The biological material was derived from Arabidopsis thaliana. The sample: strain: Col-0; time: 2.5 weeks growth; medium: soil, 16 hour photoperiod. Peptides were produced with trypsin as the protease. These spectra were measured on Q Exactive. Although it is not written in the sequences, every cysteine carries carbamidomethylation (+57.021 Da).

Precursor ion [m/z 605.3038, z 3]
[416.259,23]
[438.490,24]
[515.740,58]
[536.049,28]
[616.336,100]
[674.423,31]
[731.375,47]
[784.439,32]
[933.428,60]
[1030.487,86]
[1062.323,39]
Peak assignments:
y3 416.26
y6 731.38
y8 933.43
y9 1030.49
y9²⁺ 515.74
b6 616.34
Assignment: KVSDSVPAPSDDAEQLR 0.90
Explained intensity: 71%
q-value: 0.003
Protein: Annexin D1 (ANN1, Q9SYT0)
Location: 5-21
Protein's organism: Arabidopsis thaliana
Cleavage: one end was not made by the enzyme